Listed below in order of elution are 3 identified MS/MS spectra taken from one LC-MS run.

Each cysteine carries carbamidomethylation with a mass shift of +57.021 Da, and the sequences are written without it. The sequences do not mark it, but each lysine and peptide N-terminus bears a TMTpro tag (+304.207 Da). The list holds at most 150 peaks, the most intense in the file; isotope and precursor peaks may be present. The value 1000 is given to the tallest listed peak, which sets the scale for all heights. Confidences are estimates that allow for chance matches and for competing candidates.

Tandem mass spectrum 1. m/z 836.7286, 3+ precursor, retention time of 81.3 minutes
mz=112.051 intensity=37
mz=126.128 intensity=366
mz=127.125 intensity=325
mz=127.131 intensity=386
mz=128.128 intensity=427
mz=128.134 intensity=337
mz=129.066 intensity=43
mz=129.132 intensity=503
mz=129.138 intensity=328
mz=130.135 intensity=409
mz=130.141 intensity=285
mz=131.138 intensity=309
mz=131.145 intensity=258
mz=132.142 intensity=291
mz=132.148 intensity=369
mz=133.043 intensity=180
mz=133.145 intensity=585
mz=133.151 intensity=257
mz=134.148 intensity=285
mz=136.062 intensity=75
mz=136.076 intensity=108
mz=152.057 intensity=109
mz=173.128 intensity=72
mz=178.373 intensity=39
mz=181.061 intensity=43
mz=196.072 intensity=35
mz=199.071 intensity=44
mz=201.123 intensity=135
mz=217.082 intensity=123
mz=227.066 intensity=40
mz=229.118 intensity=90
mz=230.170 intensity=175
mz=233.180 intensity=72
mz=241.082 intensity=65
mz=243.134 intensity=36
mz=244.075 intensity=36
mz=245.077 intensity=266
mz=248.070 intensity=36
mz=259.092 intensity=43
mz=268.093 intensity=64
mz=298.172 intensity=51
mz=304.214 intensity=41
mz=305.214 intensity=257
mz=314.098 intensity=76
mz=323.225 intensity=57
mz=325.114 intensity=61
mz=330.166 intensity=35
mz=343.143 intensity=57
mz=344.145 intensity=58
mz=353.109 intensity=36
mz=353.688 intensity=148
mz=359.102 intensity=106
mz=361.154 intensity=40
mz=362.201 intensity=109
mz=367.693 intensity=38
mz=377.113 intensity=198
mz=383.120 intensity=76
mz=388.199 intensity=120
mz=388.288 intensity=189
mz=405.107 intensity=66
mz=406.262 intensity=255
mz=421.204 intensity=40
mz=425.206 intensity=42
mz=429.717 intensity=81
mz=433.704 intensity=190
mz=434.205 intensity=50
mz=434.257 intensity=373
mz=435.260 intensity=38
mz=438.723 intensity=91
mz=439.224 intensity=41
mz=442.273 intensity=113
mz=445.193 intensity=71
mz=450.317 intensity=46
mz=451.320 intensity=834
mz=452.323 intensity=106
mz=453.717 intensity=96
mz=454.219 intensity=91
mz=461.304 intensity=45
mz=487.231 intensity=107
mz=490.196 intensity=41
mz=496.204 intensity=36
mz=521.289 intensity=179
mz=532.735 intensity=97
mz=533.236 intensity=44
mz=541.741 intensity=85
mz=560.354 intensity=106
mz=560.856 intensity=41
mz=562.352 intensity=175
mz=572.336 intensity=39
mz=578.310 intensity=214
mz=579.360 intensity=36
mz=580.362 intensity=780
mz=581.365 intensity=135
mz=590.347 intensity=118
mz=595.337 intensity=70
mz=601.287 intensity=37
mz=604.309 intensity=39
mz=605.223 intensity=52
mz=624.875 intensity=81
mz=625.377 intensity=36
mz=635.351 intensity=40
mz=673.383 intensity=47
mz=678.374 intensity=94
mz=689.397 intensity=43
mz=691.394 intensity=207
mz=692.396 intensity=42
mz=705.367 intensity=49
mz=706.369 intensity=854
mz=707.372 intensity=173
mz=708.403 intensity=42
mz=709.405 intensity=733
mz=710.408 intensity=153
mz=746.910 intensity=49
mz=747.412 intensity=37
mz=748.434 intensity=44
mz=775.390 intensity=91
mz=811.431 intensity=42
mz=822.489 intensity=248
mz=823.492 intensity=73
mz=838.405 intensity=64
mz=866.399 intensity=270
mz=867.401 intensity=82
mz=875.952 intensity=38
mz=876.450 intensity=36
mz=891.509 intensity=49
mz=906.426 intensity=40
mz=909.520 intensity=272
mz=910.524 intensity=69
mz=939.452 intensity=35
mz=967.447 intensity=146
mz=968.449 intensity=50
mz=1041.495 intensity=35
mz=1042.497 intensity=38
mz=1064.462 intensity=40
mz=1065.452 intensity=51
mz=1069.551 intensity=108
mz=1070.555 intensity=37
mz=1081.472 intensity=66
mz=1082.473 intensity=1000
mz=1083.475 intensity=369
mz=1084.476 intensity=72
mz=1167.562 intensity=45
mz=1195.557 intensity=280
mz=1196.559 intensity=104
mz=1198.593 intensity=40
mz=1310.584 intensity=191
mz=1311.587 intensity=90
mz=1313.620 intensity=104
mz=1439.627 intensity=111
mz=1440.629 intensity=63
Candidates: {"ESGQCTDIDECSLEEK": "secure, 99%"}
Elemental formula: C89[13C]14H168N22[15N]4O41S2
Matched intensity: 79%
From protein: Protein disulfide isomerase Creld2 (Creld2, Q9CYA0)
Fragment ions: 451.320 [y1] | 580.362 [y2] | 709.405 [y3] | 822.489 [y4] | 909.520 [y5] | 1069.551 [y6] | 1198.593 [y7] | 1313.620 [y8] | 434.257 [b1] | 521.289 [b2] | 578.310 [b3] | 706.369 [b4] | 866.399 [b5] | 967.447 [b6] | 1082.473 [b7] | 1195.557 [b8] | 1310.584 [b9] | 1439.627 [b10] | 562.352 [y2-H2O] | 691.394 [y3-H2O] | 891.509 [y5-H2O] | 1064.462 [b7-H2O] | 1065.452 [b7-NH3] | 406.262 [a1] | 678.374 [a4] | 838.405 [a5] | 939.452 [a6] | 1167.562 [a8] | 173.128 [internal SL-CO] | 199.071 [internal TD-H2O] | 201.123 [internal SL] | 217.082 [internal TD] | 227.066 [internal DE-H2O] | 229.118 [internal DI] | 241.082 [internal EE-H2O] | 243.134 [internal LE] | 245.077 [internal DE] | 248.070 [internal CS] | 259.092 [internal EE] | 330.166 [internal TDI] | 343.143 [internal CSL-H2O] | 344.145 [internal DID] | 359.102 [internal CTD-H2O] | 361.154 [internal CSL] | 377.113 [internal CTD] | 405.107 [internal DEC] | 445.193 [internal TDID] | 490.196 [internal CTDI] | 133.043 [imm(C(cam))] | 305.214 [tag ion] | 126.128 [reporter] | 127.125 [reporter] | 127.131 [reporter] | 128.128 [reporter] | 128.134 [reporter] | 129.132 [reporter] | 129.138 [reporter] | 130.135 [reporter] | 130.141 [reporter] | 131.138 [reporter] | 131.145 [reporter] | 132.142 [reporter] | 132.148 [reporter] | 133.145 [reporter] | 133.151 [reporter] | 134.148 [reporter] | 435.260 [b1 iso1] | 452.323 [y1 iso1] | 581.365 [y2 iso1] | 692.396 [y3-H2O iso1] | 707.372 [b4 iso1] | 710.408 [y3 iso1] | 823.492 [y4 iso1] | 867.401 [b5 iso1] | 910.524 [y5 iso1] | 968.449 [b6 iso1] | 1070.555 [y6 iso1] | 1083.475 [b7 iso1] | 1084.476 [b7 iso2] | 1196.559 [b8 iso1] | 1311.587 [b9 iso1] | 1440.629 [b10 iso1]

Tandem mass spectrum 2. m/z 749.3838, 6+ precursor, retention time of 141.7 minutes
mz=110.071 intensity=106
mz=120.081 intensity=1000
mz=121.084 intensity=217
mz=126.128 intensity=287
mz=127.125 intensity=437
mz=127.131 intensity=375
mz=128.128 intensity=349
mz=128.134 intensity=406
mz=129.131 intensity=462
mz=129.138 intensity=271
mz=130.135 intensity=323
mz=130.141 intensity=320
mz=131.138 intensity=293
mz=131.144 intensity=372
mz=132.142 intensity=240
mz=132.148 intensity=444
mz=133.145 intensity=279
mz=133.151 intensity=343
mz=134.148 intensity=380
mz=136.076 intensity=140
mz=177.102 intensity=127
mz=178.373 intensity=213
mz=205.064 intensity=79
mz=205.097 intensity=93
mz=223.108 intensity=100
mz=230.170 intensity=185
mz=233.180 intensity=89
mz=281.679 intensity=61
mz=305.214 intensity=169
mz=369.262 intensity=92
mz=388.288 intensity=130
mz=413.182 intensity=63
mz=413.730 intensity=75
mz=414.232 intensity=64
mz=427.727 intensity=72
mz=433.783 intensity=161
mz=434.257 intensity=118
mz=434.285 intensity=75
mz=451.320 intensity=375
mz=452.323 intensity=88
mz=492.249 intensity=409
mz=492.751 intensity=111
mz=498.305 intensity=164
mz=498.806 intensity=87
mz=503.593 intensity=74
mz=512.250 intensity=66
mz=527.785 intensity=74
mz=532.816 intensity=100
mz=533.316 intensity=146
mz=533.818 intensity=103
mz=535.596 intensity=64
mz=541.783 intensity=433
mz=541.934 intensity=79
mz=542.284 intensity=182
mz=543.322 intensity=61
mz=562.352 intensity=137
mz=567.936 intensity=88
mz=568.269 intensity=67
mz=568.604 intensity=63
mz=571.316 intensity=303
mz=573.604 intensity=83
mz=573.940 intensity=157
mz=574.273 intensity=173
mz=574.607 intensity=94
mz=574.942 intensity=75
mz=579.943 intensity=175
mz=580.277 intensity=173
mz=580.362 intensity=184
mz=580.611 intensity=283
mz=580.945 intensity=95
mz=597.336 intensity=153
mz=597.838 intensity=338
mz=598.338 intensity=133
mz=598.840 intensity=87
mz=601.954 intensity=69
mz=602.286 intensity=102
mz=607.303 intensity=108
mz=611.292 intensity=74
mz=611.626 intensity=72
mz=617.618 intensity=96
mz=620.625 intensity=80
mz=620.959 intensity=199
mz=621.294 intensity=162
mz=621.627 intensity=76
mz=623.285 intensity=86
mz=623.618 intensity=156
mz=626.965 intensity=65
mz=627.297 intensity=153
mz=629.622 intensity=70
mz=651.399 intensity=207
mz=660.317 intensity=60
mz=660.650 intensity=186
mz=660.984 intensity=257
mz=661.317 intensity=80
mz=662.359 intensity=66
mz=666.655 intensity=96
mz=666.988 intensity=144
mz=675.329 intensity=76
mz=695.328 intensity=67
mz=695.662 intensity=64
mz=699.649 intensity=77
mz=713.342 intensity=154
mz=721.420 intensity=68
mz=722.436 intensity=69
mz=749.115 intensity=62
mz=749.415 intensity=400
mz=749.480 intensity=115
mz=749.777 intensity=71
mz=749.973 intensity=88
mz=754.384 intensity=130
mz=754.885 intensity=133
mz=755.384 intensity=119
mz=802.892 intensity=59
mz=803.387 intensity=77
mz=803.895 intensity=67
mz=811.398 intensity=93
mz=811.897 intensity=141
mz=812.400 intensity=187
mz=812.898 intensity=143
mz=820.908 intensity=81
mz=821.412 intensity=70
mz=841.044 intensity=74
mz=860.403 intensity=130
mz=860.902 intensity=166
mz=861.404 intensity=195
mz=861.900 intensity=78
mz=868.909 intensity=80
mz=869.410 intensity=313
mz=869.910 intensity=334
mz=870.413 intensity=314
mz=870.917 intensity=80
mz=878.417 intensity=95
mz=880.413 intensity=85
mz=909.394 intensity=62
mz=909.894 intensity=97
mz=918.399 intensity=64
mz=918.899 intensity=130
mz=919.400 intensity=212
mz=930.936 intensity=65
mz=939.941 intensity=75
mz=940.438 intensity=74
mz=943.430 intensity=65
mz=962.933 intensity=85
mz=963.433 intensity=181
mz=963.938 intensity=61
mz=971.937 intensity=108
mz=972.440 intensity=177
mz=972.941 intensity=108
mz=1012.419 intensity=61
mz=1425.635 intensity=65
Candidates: {"EHPWEVMPDLYFYRDPEEIEKEEQAAAEK": "probable, 90%"}
Elemental formula: C185[13C]21H307N41[15N]6O62S
Matched intensity: 45%
From protein: Small ribosomal subunit protein uS2 (Rpsa, P14206)
Fragment ions: 451.320 [y1] | 580.362 [y2] | 651.399 [y3] | 722.436 [y4] | 434.257 [b1] | 571.316 [b2] | 427.727 [b4(2+)] | 492.249 [b5(2+)] | 541.783 [b6(2+)] | 607.303 [b7(2+)] | 713.342 [b9(2+)] | 562.352 [y2-H2O] | 281.679 [y2-H2O(2+)] | 543.322 [a2] | 413.182 [internal PWE] | 512.250 [internal PWEV] | 110.071 [imm(H)] | 120.081 [imm(F)] | 136.076 [imm(Y)] | 305.214 [tag ion] | 126.128 [reporter] | 127.125 [reporter] | 127.131 [reporter] | 128.128 [reporter] | 128.134 [reporter] | 129.131 [reporter] | 129.138 [reporter] | 130.135 [reporter] | 130.141 [reporter] | 131.138 [reporter] | 131.144 [reporter] | 132.142 [reporter] | 132.148 [reporter] | 133.145 [reporter] | 133.151 [reporter] | 134.148 [reporter] | 121.084 [imm(F) iso1] | 452.323 [y1 iso1] | 492.751 [b5(2+) iso1] | 542.284 [b6(2+) iso1]

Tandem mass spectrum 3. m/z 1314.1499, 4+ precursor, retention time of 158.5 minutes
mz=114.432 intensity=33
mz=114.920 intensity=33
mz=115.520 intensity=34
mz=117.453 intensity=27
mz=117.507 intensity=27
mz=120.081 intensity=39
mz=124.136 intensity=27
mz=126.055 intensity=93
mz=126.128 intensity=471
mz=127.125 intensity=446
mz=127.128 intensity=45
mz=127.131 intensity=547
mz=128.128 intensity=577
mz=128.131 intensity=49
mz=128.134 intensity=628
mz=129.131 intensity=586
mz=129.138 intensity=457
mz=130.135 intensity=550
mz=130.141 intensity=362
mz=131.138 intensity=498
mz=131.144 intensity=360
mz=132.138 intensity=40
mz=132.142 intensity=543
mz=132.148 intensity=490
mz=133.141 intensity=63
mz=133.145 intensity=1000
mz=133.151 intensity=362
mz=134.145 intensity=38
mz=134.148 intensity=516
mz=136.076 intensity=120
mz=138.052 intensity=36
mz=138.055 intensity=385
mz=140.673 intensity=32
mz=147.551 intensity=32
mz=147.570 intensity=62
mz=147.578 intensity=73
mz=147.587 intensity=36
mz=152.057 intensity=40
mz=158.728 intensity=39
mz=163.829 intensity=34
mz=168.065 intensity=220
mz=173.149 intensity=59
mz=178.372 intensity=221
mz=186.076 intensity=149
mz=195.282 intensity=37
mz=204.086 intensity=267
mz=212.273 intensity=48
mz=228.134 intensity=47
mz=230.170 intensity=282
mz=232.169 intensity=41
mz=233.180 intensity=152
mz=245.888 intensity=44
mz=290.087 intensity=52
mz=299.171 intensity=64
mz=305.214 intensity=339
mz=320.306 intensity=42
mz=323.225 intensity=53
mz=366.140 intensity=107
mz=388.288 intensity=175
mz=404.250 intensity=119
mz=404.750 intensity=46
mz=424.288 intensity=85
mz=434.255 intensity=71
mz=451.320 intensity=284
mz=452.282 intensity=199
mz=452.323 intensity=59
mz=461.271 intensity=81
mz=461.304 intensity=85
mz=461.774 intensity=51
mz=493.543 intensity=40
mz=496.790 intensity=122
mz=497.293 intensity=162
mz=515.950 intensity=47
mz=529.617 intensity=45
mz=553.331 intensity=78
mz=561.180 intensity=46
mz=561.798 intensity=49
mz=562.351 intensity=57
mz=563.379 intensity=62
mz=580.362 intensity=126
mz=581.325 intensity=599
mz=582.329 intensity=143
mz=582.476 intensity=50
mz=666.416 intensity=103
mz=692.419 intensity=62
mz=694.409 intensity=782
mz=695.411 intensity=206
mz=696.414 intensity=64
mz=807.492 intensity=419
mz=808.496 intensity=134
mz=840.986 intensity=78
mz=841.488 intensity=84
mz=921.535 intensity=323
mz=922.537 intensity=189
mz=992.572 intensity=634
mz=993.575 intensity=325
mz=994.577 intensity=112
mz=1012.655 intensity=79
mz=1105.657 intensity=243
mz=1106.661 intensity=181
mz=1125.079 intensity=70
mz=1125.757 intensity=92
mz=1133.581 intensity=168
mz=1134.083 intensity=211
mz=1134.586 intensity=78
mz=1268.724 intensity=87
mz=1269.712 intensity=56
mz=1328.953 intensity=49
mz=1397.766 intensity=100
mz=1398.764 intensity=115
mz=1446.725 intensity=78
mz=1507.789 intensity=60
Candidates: {"FEIINAIYEPTEEECEWKPDEEDEVS(ph)EELKEK": "secure, 98%"}
Elemental formula: C205[13C]28H359N42[15N]8O81PS
Matched intensity: 79%
From protein: Nucleosome assembly protein 1-like 1 (Nap1l1, P28656)
Fragment ions: 451.320 [y1] | 580.362 [y2] | 1012.655 [y3] | 1125.757 [y4] | 563.379 [y4(2+)] | 692.419 [y6(2+)] | 452.282 [b1] | 581.325 [b2] | 694.409 [b3] | 807.492 [b4] | 921.535 [b5] | 992.572 [b6] | 1105.657 [b7] | 1268.724 [b8] | 1397.766 [b9] | 562.351 [y2-H2O] | 840.986 [y9-H3PO4(2+)] | 1133.581 [y14-H3PO4(2+)] | 424.288 [a1] | 553.331 [a2] | 666.416 [a3] | 228.134 [internal IN] | 299.171 [internal INA] | 120.081 [imm(F)] | 136.076 [imm(Y)] | 305.214 [tag ion] | 126.128 [reporter] | 127.125 [reporter] | 127.128 [reporter] | 127.131 [reporter] | 128.128 [reporter] | 128.131 [reporter] | 128.134 [reporter] | 129.131 [reporter] | 129.138 [reporter] | 130.135 [reporter] | 130.141 [reporter] | 131.138 [reporter] | 131.144 [reporter] | 132.138 [reporter] | 132.142 [reporter] | 132.148 [reporter] | 133.141 [reporter] | 133.145 [reporter] | 133.151 [reporter] | 134.145 [reporter] | 134.148 [reporter] | 452.323 [y1 iso1] | 582.329 [b2 iso1] | 695.411 [b3 iso1] | 696.414 [b3 iso2] | 808.496 [b4 iso1] | 841.488 [y9-H3PO4(2+) iso1] | 922.537 [b5 iso1] | 993.575 [b6 iso1] | 994.577 [b6 iso2] | 1106.661 [b7 iso1] | 1134.083 [y14-H3PO4(2+) iso1] | 1134.586 [y14-H3PO4(2+) iso2] | 1398.764 [b9 iso1]

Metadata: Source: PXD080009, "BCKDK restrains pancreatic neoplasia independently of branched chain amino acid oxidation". Origin (species): Mus musculus. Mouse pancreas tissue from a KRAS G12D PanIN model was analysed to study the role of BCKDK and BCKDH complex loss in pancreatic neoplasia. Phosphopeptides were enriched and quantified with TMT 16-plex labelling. Recorded for this sample: material: pancreas tissue; extract: phosphopeptide enrichment (Fe-NTA). Proteins were digested with trypsin. Fragmentation: HCD; instrument: Orbitrap Fusion Lumos.